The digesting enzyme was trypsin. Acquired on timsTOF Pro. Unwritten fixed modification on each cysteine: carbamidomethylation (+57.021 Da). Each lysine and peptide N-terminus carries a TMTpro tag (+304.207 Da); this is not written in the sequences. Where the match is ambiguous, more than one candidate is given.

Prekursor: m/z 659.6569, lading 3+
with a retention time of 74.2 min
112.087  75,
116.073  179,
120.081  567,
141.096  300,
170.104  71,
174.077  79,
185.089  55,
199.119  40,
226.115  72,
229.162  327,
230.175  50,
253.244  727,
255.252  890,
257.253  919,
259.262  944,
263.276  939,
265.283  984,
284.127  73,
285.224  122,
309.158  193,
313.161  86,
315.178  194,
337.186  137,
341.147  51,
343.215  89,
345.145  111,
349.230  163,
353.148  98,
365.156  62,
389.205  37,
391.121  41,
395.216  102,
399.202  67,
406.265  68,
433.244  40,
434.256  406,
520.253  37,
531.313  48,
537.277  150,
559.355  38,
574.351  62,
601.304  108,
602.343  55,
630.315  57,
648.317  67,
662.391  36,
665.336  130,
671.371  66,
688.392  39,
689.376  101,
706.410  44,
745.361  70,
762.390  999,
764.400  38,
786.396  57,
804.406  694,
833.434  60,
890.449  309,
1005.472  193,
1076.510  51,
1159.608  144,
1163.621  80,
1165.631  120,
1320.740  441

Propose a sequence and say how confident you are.
1) EPASDPADGAPQASGFR	0.99

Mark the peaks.
112.087  R-NH3 immonium
120.081  F immonium
341.147  internal PADG
406.265  a1
434.256  b1
520.253  y5-NH3
531.313  b2
537.277  y5
574.351  a3
602.343  b3
648.317  y6-NH3
665.336  y6
671.371  b4-H2O
689.376  b4
745.361  y7-NH3
762.390  y7
786.396  b5-H2O
804.406  b5
833.434  y8
890.449  y9
1005.472  y10
1076.510  y11